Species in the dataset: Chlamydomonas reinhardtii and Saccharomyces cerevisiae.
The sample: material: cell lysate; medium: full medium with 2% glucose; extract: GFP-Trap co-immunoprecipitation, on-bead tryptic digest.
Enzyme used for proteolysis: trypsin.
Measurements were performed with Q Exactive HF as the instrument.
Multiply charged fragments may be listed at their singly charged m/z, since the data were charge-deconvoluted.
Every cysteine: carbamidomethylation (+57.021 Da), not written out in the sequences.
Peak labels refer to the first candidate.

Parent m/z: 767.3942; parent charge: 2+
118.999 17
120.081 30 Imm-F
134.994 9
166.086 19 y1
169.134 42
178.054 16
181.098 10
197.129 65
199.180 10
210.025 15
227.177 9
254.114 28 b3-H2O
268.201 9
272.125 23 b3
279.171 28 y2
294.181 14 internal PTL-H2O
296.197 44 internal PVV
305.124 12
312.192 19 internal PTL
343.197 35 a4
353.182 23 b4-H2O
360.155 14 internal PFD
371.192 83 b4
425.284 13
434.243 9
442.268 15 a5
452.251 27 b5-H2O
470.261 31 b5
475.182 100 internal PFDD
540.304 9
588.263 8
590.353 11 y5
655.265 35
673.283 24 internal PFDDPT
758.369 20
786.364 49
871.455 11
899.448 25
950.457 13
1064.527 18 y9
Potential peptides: {"SSPVVPFDDPTLLF": 0.90}
Modified residues: none | Theoretical neutral mass: 1532.7763 Da | Precursor mass error: -1.6 ppm | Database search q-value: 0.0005 | Specificity: one end was not made by the enzyme | Stretches of unproven order: S1-P3, P6-D9, P10-L12